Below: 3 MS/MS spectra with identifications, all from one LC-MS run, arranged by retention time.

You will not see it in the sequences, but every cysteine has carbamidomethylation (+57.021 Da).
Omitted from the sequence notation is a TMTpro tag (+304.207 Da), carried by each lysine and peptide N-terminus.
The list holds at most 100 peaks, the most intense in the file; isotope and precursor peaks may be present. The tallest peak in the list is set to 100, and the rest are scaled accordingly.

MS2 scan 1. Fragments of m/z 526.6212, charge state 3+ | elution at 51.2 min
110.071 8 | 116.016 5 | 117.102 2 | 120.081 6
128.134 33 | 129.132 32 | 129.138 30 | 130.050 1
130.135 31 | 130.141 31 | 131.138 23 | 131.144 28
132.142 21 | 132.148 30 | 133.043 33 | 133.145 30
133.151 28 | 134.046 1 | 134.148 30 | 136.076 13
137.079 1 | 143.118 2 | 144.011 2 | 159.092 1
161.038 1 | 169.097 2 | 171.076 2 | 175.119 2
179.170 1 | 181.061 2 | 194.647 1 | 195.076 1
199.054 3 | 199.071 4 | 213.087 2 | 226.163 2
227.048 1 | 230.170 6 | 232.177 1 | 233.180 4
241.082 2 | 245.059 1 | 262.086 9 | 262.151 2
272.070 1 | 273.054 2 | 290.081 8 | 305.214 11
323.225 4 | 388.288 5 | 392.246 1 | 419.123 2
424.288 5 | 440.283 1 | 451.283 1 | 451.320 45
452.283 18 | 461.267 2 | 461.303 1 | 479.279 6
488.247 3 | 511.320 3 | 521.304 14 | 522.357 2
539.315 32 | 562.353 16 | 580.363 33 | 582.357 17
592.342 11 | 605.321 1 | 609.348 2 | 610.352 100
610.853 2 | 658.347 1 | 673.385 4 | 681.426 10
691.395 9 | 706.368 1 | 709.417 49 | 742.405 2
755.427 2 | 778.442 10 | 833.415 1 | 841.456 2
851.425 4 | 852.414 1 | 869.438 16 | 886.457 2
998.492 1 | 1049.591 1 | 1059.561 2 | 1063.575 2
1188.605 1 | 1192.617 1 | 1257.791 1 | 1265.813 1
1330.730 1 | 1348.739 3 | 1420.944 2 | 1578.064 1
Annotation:
m/z 120.081: Imm-F
m/z 128.134: reporter
m/z 129.132: reporter
m/z 129.138: reporter
m/z 130.135: reporter
m/z 130.141: reporter
m/z 131.138: reporter
m/z 131.144: reporter
m/z 132.142: reporter
m/z 132.148: reporter
m/z 133.043: Imm-C(cam)
m/z 133.145: reporter
m/z 133.151: reporter
m/z 134.046: Imm-C(cam) iso1
m/z 134.148: reporter
m/z 226.163: y1^2
m/z 262.086: internal CE-28
m/z 272.070: internal CE-18
m/z 290.081: internal CE
m/z 305.214: tag ion
m/z 419.123: internal CEE
m/z 424.288: a1
m/z 451.320: y1
m/z 452.283: b1
m/z 511.320: a2
m/z 521.304: b2-18
m/z 539.315: b2
m/z 562.353: y2-18
m/z 580.363: y2
m/z 582.357: a3
m/z 592.342: b3-18
m/z 610.352: b3
m/z 681.426: a4
m/z 691.395: y3-18
m/z 709.417: b4
m/z 851.425: y4-18
m/z 852.414: y4-17
m/z 998.492: b6
Peptide call: FSAVCEEK
Confidence in the match: very high, 99%

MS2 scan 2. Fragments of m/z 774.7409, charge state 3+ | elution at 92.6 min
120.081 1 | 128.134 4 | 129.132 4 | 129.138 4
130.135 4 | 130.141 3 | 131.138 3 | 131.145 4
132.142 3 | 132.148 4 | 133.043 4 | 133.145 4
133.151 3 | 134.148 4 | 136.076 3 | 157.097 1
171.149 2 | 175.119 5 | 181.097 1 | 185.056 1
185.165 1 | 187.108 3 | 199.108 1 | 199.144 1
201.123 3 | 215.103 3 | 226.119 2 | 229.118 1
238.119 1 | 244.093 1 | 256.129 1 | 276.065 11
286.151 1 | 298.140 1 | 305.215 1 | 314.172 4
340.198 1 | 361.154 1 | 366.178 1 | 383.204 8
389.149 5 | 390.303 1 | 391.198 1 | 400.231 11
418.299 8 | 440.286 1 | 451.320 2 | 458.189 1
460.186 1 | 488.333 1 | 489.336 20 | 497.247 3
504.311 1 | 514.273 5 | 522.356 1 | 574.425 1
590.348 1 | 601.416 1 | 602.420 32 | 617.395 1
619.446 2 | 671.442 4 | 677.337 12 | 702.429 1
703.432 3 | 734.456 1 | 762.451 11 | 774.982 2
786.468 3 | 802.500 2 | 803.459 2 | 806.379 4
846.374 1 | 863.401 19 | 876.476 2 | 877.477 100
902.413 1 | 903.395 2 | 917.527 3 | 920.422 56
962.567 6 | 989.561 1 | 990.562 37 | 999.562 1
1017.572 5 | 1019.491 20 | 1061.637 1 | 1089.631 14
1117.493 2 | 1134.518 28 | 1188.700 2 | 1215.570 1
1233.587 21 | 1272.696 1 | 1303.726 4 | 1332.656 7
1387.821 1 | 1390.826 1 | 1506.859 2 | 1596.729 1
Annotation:
m/z 128.134: reporter
m/z 129.132: reporter
m/z 129.138: reporter
m/z 130.135: reporter
m/z 130.141: reporter
m/z 131.138: reporter
m/z 131.145: reporter
m/z 132.142: reporter
m/z 132.148: reporter
m/z 133.043: Imm-C(cam)
m/z 133.145: reporter
m/z 133.151: reporter
m/z 134.148: reporter
m/z 136.076: Imm-Y
m/z 157.097: internal VG
m/z 171.149: internal VV-28
m/z 175.119: y1
m/z 187.108: internal VD-28
m/z 199.144: internal VV
m/z 201.123: internal DI-28
m/z 215.103: internal VD
m/z 226.119: internal PQ
m/z 229.118: internal DI
m/z 244.093: internal GGE
m/z 276.065: internal CD
m/z 286.151: y2-17
m/z 305.215: tag ion
m/z 314.172: internal VVD
m/z 383.204: y3-17
m/z 389.149: internal LCD
m/z 390.303: a1
m/z 400.231: y3
m/z 418.299: b1
m/z 460.186: internal ALCD
m/z 489.336: b2
m/z 497.247: y4-17
m/z 514.273: y4
m/z 574.425: a3
m/z 602.420: b3
m/z 677.337: y5
m/z 734.456: a4
m/z 762.451: b4
m/z 806.379: y6
m/z 846.374: y7-17
m/z 863.401: y7
m/z 877.477: b5
m/z 902.413: y8-18
m/z 903.395: y8-17
m/z 920.422: y8
m/z 962.567: a6
m/z 990.562: b6
m/z 1019.491: y9
m/z 1061.637: a7
m/z 1089.631: b7
m/z 1117.493: y10-17
m/z 1134.518: y10
m/z 1188.700: b8
m/z 1215.570: y11-18
m/z 1233.587: y11
m/z 1303.726: b9
m/z 1332.656: y12
Peptide call: LALCDIVVDVGGEYNPQR
Confidence in the match: very high, 99%

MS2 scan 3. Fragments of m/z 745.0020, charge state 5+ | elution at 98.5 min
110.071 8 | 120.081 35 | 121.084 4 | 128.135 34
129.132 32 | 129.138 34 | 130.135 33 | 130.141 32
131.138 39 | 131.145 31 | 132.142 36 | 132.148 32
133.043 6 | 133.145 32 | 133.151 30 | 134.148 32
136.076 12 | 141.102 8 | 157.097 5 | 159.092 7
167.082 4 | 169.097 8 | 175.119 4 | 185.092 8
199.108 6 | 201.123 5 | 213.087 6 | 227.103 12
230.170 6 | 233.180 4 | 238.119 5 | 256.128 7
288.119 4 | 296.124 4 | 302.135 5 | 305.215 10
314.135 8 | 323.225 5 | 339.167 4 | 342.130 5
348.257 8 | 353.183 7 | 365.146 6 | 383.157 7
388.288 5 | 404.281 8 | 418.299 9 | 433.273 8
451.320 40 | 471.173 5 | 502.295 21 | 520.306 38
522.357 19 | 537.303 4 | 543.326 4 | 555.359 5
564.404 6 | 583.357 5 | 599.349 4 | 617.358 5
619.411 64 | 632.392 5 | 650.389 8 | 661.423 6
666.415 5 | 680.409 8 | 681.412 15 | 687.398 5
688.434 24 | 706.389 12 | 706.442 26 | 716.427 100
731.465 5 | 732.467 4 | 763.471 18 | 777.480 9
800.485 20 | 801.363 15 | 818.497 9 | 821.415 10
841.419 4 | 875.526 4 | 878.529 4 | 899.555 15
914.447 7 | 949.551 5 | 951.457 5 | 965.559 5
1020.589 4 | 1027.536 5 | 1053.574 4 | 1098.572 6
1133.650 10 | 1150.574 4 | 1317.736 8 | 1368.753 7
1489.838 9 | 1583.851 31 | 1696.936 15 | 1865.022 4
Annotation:
m/z 120.081: Imm-F
m/z 121.084: Imm-F iso1
m/z 128.135: reporter
m/z 129.132: reporter
m/z 129.138: reporter
m/z 130.135: reporter
m/z 130.141: reporter
m/z 131.138: reporter
m/z 131.145: reporter
m/z 132.142: reporter
m/z 132.148: reporter
m/z 133.145: reporter
m/z 133.151: reporter
m/z 134.148: reporter
m/z 141.102: internal AP-28
m/z 157.097: internal SP-28
m/z 167.082: internal SP-18
m/z 169.097: internal AP
m/z 185.092: internal SP
m/z 199.108: internal PE-28
m/z 201.123: internal SL
m/z 227.103: internal PE
m/z 238.119: internal ASP-18
m/z 256.128: internal ASP
m/z 288.119: internal TAD
m/z 296.124: internal PES-18
m/z 302.135: internal SVD
m/z 305.215: tag ion
m/z 314.135: internal PES
m/z 353.183: internal APSP
m/z 433.273: b2
m/z 451.320: y1
m/z 502.295: b3-18
m/z 520.306: b3
m/z 522.357: y2
m/z 599.349: b4-18
m/z 617.358: b4
m/z 619.411: y3
m/z 688.434: y4-18
m/z 706.442: y4
m/z 716.427: b5
m/z 777.480: y5
m/z 878.529: y6
m/z 965.559: y7
m/z 1098.572: b9-18
m/z 1133.650: y9
m/z 1317.736: y11
Peptide call: GASPVPESSLTADLLSVDAFAAPSPASTASPAK
Confidence in the match: high, 90%

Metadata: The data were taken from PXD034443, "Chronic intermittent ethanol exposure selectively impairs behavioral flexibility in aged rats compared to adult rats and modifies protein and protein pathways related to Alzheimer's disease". The analysed material came from Rattus norvegicus. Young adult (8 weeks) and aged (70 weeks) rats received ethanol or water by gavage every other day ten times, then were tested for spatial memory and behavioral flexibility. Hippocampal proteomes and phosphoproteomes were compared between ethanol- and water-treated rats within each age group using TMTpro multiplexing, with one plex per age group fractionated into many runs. Protease used: trypsin. The peptides were measured on Q Exactive HF.